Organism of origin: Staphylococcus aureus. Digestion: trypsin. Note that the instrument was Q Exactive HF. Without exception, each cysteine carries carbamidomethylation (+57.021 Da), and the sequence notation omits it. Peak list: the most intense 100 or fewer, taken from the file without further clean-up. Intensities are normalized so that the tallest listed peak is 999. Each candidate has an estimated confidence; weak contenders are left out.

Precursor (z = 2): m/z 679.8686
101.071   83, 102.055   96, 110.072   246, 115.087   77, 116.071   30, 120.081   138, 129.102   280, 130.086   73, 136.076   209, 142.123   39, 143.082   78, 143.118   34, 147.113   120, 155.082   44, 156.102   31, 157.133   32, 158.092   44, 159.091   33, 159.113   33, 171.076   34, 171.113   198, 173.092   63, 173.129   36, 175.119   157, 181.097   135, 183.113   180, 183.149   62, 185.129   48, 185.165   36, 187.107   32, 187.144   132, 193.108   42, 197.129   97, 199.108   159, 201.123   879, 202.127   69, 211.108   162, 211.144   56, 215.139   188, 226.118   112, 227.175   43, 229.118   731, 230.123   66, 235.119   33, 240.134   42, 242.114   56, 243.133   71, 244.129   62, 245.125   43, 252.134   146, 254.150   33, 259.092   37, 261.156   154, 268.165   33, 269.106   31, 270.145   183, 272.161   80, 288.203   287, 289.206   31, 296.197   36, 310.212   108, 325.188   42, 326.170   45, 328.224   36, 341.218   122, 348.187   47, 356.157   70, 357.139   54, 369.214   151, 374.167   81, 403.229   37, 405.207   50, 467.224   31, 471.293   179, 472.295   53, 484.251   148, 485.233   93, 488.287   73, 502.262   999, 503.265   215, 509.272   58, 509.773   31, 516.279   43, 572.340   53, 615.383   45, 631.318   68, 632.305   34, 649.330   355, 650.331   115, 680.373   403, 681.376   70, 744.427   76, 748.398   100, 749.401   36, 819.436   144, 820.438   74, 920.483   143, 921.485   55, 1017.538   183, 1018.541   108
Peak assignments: 102.055 is a1, 120.081 is immonium F, 129.102 is y1-H2O, 130.086 is y1-NH3, 143.118 is int. AV-CO, 147.113 is y1, 155.082 is int. PG, 171.113 is int. AV, 173.092 is int. TA, 181.097 is int. PT-H2O, 183.149 is int. IP-CO, 199.108 is int. PT, 201.123 is a2, 202.127 is a2 M+1, 211.108 is b2-H2O, 211.144 is int. IP, 229.118 is b2, 230.123 is b2 M+1, 242.114 is int. PGS, 244.129 is y2-NH3, 252.134 is int. PTA-H2O, 254.150 is int. TAV-H2O, 261.156 is y2, 270.145 is int. PTA, 272.161 is int. TAV, 310.212 is int. VIP, 348.187 is y3, 356.157 is int. PGSN, 369.214 is int. PTAV, 405.207 is y4, 484.251 is y5-H2O, 485.233 is y5-NH3, 502.262 is y5, 503.265 is y5 M+1, 509.272 is y10++, 509.773 is y10++ M+1, 516.279 is int. PTAVF, 631.318 is y6-H2O, 632.305 is y6-NH3, 649.330 is y6, 650.331 is y6 M+1, 748.398 is y7, 749.401 is y7 M+1, 819.436 is y8, 820.438 is y8 M+1, 920.483 is y9, 921.485 is y9 M+1, 1017.538 is y10, 1018.541 is y10 M+1
Ranked matches:
#1 EVIPTAVFPGSNK	very high, 99%
Modifications: none
Error: -1.1 ppm
Share of listed intensity explained: 65%
Neutral mass: 1357.723 Da